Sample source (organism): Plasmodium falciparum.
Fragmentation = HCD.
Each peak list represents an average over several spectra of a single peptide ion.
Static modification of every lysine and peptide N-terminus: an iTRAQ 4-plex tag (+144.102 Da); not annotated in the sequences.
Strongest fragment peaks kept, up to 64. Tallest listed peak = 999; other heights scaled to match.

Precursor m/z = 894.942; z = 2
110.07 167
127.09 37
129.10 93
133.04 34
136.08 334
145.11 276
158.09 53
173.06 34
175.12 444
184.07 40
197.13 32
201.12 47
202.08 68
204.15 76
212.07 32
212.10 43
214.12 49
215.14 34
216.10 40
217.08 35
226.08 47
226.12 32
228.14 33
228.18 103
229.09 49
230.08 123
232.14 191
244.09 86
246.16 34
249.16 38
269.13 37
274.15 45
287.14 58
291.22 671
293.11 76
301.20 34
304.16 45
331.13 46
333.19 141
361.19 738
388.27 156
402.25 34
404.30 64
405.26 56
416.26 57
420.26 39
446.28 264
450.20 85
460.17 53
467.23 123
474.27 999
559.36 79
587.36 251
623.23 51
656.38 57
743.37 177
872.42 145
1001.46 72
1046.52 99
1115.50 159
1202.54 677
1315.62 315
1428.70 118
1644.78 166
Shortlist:
* SELISNEEYIYER - high
Theoretical neutral mass: 1787.8699 Da | Order not shown by the fragments: Y9-I10
Peak annotations: y1 (175.12), y2 (304.16), y3 (467.23), y5 (743.37), y6 (872.42), y7 (1001.46), y8 (1115.50), y9 (1202.54), y10 (1315.62), y11 (1428.70), b1 (232.14), b2 (361.19), b3 (474.27), b4 (587.36), b8 (1046.52), y1-NH3 (158.09), y2-NH3 (287.14), y3-NH3 (450.20), b5-H2O (656.38), a1 (204.15), a2 (333.19), a3 (446.28), a4 (559.36), internal SN-H2O (184.07), internal IS (201.12), internal SN (202.08), internal NE-CO (216.10), internal NE-H2O (226.08), internal NE (244.09), internal EY (293.11), internal SNE (331.13), internal SNEE (460.17), Y immonium (136.08), cleaved tag (145.11)